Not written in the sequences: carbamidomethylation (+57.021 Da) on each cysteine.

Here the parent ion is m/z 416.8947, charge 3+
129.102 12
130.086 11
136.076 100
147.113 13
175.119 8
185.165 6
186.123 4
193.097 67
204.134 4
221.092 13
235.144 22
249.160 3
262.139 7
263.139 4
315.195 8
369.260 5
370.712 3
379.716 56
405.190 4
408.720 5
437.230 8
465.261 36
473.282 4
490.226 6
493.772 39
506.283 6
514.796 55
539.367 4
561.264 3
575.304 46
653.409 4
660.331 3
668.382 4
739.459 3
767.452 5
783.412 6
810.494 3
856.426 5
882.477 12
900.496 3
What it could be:
- GYVLRVAGGNDK: near certain
Modified residues: none
Elemental formula: C54H89N17O17
Theoretical neutral mass: 1247.6622 Da
Error: +0.0 ppm
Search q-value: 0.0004
Organism: Trichoplusia ni
Observed mass: 1247.662 Da
Matched peaks: Imm-Y at 136.076, a(2) at 193.097, y(10)(2+) at 514.796, y(9)(2+) at 465.261, int(YV-28) at 235.144, y(1) at 147.113, b(2) at 221.092, y(1)-18 at 129.102, y(1)-17 at 130.086, y(2) at 262.139, y(10)-17(2+) at 506.283, y(5) at 490.226, y(8)(2+) at 408.720, int(VLR) at 369.260, int(YV) at 263.139, y(6) at 561.264, y(7) at 660.331

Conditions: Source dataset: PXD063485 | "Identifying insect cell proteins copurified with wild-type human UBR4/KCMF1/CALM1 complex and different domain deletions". The sample was obtained from Trichoplusia ni. Conditions of this sample: strain: High Five cells; material: purified recombinant human UBR4/KCMF1/CALM1 complex with copurified insect proteins; extract: HisTrap affinity and size-exclusion purification. Protease for the digest: trypsin. Acquired on Orbitrap Exploris 480 with HCD.